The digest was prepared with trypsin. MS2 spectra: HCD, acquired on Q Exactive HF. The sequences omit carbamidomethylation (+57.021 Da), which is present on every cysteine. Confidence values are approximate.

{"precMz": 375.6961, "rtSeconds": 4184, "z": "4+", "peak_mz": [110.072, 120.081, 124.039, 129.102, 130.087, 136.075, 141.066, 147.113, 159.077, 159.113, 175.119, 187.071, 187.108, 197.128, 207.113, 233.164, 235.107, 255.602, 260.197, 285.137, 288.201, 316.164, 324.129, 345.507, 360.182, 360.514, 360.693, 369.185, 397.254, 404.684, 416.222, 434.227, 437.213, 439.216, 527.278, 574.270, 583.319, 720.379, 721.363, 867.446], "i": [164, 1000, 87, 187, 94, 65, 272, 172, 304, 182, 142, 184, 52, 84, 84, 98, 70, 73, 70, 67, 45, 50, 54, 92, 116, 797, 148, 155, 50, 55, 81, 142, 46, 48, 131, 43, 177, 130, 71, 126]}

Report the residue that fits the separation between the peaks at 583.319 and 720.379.
Here the gap is 137.060, a match for histidine (H) with its residue mass of 137.059.

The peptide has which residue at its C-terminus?
Lysine, written K.

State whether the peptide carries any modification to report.
Nope.

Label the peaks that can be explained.
imm H (110.072), imm F (120.081), y1-H2O (129.102), y1-NH3 (130.087), y1 (147.113), a2 (159.077), int(SV-CO) (159.113), b2 (187.071), int(SV) (187.108), int(FS-CO) (207.113), int(FS) (235.107), y2 (260.197), int(FH) (285.137), int(HGE) (324.129), y6^2 (360.693), y3 (397.254), y7^2 (434.227), int(GEHL) (437.213), y9^2 (527.278), y5 (583.319), y6 (720.379), y7 (867.446)

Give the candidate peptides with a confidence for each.
1. GEIFSVFHGEHLK (confidence 0.99)

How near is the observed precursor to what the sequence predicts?
With a calculated m/z of 375.6965, the error comes to -1.0 ppm.

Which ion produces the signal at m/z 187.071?
The annotation at m/z 187.071 is b2, which stands for the first 2 residues (GE), charge 1+.